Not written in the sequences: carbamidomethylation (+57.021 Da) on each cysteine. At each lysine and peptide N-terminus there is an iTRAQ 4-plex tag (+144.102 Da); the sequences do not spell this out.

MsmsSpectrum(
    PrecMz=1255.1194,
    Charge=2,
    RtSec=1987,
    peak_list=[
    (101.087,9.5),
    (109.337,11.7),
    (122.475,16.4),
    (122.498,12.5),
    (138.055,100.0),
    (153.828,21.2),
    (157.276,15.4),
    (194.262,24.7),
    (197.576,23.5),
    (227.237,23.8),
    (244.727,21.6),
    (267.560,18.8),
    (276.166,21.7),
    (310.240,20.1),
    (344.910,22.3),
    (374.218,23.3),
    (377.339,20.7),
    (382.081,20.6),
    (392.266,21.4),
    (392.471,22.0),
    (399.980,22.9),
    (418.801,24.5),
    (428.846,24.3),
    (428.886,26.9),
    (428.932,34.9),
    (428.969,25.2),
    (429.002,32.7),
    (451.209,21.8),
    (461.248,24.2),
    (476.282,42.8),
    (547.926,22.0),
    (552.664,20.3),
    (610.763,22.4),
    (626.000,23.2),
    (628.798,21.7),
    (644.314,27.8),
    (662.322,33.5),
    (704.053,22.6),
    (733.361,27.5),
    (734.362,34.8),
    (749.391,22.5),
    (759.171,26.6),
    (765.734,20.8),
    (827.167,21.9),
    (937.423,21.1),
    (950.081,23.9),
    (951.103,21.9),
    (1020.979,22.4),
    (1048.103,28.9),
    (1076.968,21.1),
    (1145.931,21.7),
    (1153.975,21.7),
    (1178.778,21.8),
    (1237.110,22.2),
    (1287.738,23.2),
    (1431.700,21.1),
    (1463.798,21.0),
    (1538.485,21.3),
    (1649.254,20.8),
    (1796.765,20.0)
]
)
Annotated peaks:
| m/z | ion |
|---|---|
| 476.282 | y4 |
| 662.322 | b7 |
| 644.314 | b7-H2O |
| 733.361 | b8 |
| 461.248 | b4 |
| 374.218 | b3 |
| 276.166 | y2 |
Proposed peptide: ASASGSGAQVGGPISSGSSASSVTVTR
ID confidence: about even, 60%
Could also be: something else (about even, 40%)
Observed mass: 2508.224 Da

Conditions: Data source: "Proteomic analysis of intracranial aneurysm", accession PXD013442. Material from Homo sapiens was analysed. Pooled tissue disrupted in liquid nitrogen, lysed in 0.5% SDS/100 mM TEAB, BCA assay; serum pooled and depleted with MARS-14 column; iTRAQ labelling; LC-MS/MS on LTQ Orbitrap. Sample details: material: brain vessel tissue; groups in itraq mix: control and three intracranial aneurysm subgroups (pooled). Proteins were proteolysed with trypsin. The spectra come from LTQ Orbitrap, and fragmentation was by HCD.